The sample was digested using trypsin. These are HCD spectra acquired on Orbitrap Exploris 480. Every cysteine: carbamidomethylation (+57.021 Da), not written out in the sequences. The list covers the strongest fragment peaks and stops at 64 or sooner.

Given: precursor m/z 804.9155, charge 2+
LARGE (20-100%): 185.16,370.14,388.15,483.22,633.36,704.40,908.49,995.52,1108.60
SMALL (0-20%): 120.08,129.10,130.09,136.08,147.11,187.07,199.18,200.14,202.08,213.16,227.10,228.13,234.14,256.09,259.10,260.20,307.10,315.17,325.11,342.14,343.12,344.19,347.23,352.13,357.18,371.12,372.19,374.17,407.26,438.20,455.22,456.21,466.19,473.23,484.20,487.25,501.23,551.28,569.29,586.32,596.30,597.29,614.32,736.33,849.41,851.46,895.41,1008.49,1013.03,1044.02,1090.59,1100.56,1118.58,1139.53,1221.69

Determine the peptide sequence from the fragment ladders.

The 2+ precursor ion, m/z 804.9155, has neutral mass 1607.816 Da.

Reading from the C-terminal end, the y series starts at water plus a proton (19.018):
y1 147.11: +128.09 = K
y2 260.20: +113.09 = L/I
y3 407.26: +147.06 = F
y5 633.36: +226.10 = a gap that fits E + P (order open)
y6 704.40: +71.04 = A
y7 851.46: +147.06 = F
y8 908.49: +57.03 = G
y9 995.52: +87.03 = S
y10 1108.60: +113.08 = L/I
y11 1221.69: +113.09 = L/I
The last y ion falls 387.13 short of MH+, which corresponds to a gap of unknown composition

b-ion ladder, read starting at the N-terminus, from a single proton (1.007):
b(n) 187.07: +186.06 = a gap that fits W, or A + D, or E + G (order open)
b(n) 388.15: +201.08 = a gap that fits N + S (order open)
b(n) 501.23: +113.08 = L/I
b(n) 614.32: +113.09 = L/I

Sequence with mass gaps: [186.06 Da][201.08 Da]LLSGFA[226.10 Da]FLK. L = Leu or Ile.

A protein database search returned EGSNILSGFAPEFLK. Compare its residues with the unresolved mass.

EG accounts for the 186.06 gap (calc. 186.064).
SN accounts for the 201.08 gap (calc. 201.075).
PE accounts for the 226.10 gap (calc. 226.095).
Total: 1607.820 Da calculated, 1607.816 Da from the precursor.

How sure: secure, 99%
Fragment matches:
995.52 y9
1108.60 y10
633.36 y5
908.49 y8
483.22 b5-18
370.14 b4-18
388.15 b4
704.40 y6
501.23 b5
473.23 a5
374.17 internal-PEF
407.26 y3
120.08 F immonium
202.08 internal-SN
147.11 y1
484.20 b5-17
851.46 y7
129.10 y1-18
1221.69 y11
200.14 internal-NI-28
487.25 internal-PEFL
371.12 b4-17
227.10 internal-PE
256.09 b3-18
596.30 b6-18
614.32 b6
260.20 y2
228.13 internal-NI
187.07 b2
1090.59 y10-18
259.10 internal-GSN
586.32 a6
130.09 y1-17
372.19 internal-GSNI
597.29 b6-17
315.17 internal-SNI